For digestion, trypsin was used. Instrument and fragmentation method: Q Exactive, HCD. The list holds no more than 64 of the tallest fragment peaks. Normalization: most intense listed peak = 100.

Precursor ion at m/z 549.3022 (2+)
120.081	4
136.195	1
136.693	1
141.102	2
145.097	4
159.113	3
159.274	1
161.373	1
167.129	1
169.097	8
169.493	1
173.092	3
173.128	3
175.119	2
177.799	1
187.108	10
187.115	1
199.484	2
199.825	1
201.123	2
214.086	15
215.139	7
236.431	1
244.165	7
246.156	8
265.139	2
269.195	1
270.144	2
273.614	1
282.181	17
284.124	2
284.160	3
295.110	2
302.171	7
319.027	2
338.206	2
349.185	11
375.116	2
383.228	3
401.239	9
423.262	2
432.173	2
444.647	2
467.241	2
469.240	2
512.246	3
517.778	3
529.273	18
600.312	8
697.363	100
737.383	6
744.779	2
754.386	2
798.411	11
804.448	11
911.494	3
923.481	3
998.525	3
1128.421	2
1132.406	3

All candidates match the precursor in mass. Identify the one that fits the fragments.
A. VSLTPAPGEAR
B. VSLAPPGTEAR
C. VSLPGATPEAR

Answer: A
Matches (b and y ions) = 13 for A, 7 for B and 7 for C.

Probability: 0.99
Peak labels:
159.11,a2
169.10,b2-H2O
173.13,int. SL-CO
175.12,y1
187.11,b2
201.12,int. SL
215.14,int. LT
246.16,y2
265.14,y5²⁺
270.14,int. TPA
282.18,b3-H2O
284.12,int. PGE
284.16,int. SLT-H2O
302.17,int. SLT
349.19,y7²⁺
383.23,b4-H2O
401.24,b4
512.25,y5-NH3
529.27,y5
600.31,y6
697.36,y7
798.41,y8
911.49,y9
923.48,b10
998.53,y10